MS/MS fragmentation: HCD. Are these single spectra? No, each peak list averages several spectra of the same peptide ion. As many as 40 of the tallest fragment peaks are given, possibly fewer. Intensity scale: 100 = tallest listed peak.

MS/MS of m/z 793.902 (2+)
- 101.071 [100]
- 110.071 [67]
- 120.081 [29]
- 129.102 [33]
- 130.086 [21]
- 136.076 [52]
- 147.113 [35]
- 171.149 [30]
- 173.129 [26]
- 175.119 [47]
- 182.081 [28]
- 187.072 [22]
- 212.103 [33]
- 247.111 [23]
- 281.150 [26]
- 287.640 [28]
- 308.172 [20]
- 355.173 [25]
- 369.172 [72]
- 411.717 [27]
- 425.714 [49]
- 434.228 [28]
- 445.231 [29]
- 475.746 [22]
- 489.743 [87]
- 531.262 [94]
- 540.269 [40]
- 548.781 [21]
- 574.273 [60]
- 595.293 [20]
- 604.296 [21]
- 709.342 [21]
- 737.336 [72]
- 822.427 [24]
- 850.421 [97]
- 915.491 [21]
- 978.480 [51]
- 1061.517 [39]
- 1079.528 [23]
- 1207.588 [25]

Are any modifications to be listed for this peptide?
No modification to report.

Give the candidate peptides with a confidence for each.
HGLHEYLQTQVVY
Conf.: secure, 99%
Other possibilities: -

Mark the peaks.
182.081 = y1+, 281.150 = y2+, 308.172 = b3+, 445.231 = b4+, 574.273 = b5+, 737.336 = b6+, 369.172 = b6++, 850.421 = b7+, 425.714 = b7++, 978.480 = b8+, 489.743 = b8++, 1079.528 = b9+, 540.269 = b9++, 1207.588 = b10+, 604.296 = b10++, 1061.517 = b9-H2O+, 531.262 = b9-H2O++, 595.293 = b10-H2O++, 709.342 = a6+, 822.427 = a7+, 101.071 = Q immonium, 110.071 = H immonium, 136.076 = Y immonium

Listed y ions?
y1 and y2.

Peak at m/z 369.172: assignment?
Ion: b6++. m/z: 369.172. Corresponds to the first 6 residues (HGLHEY), charge 2+.